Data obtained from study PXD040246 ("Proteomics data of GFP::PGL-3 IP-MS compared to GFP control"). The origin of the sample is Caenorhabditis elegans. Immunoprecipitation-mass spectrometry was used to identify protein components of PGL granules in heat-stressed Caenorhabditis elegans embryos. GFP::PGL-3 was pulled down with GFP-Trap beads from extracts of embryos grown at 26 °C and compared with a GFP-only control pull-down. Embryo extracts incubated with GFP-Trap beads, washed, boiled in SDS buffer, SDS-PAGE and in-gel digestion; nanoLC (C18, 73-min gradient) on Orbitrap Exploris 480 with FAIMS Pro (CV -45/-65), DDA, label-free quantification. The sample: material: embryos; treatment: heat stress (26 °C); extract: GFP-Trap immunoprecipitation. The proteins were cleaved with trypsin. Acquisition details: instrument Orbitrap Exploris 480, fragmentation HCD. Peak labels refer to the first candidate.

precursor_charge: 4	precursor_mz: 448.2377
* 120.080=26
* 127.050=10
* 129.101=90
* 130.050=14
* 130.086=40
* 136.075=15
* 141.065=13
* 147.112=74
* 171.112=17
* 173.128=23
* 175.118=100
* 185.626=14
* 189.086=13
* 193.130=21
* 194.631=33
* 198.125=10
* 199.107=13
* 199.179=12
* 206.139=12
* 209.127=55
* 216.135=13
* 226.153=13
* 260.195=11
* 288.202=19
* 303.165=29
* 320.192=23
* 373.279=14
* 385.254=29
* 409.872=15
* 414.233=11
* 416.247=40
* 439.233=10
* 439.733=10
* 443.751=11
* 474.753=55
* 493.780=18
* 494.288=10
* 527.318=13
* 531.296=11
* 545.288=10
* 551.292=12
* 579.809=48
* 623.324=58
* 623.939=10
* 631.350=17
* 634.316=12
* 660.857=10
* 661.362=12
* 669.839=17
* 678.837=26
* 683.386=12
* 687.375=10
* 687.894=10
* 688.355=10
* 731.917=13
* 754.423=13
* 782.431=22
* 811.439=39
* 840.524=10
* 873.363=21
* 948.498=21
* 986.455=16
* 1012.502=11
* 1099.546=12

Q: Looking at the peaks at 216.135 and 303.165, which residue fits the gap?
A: The gap amounts to 87.030; the matching residue is serine (S) at residue mass 87.032.

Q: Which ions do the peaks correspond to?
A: 147.112 is y1; 260.195 is y2; 373.279 is y3; 493.780 is y8²⁺; 551.292 is y9²⁺; 579.809 is y10²⁺; 623.324 is y11²⁺; 216.135 is b2; 303.165 is b3; 416.247 is b4; 545.288 is b5; 129.101 is y1-H2O; 130.086 is y1-NH3; 678.837 is y12-H2O²⁺; 198.125 is b2-H2O; 199.107 is b2-NH3

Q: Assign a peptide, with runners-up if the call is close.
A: KSSIESGDNIRDDLLK
Reliability: 99%

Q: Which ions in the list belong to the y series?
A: y1, y2, y3, y8, y9, y10 and y11.

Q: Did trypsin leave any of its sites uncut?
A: missed=2; after K1 and R11.

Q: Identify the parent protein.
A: T-complex protein 1 subunit beta (cct-2, P47207), residues 140 to 155.

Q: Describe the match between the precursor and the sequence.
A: A theoretical m/z of 448.2377 puts the error at 0.0 ppm.